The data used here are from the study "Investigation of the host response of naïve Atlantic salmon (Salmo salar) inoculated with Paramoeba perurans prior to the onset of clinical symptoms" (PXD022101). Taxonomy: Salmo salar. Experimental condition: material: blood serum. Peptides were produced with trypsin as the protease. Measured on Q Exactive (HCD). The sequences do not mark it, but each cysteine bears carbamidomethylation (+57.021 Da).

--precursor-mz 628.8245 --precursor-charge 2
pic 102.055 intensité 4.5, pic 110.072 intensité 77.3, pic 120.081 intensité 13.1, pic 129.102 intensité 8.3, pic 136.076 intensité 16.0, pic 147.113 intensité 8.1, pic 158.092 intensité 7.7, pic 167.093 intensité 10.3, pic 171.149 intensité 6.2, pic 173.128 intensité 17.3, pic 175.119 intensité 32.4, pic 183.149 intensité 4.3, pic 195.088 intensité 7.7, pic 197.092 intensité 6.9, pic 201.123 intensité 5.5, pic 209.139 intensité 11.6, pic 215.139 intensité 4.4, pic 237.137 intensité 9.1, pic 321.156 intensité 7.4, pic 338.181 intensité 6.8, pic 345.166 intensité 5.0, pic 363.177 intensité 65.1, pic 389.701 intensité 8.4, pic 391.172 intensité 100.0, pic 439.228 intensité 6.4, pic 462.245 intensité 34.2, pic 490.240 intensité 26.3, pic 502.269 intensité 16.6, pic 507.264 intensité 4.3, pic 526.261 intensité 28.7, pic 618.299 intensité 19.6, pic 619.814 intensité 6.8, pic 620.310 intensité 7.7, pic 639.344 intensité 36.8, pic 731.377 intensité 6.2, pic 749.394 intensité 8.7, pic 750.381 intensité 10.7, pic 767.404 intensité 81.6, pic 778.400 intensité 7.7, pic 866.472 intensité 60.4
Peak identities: y1 = 175.12, y2 = 338.18, y3 = 439.23, y4 = 526.26, y5 = 639.34, y6 = 767.40, y7 = 866.47, y8++ = 502.27, b2 = 197.09, b4 = 391.17, b5 = 490.24, b6 = 618.30, b7 = 731.38, y1-NH3 = 158.09, y2-NH3 = 321.16, y6-H2O = 749.39, y6-NH3 = 750.38, a4 = 363.18, a5 = 462.25, parent-H2O++ = 619.81, parent-NH3++ = 620.31, int(GH-CO) = 167.09, int(LS-CO) = 173.13, int(GH) = 195.09, int(LS) = 201.12, int(HV-CO) = 209.14, int(HV) = 237.14, H immonium = 110.07, Y immonium = 136.08
Suggested sequence: VN(-17.03)GHVQLSTYR [moderate, 75%]
Neutral mass: 1255.634 Da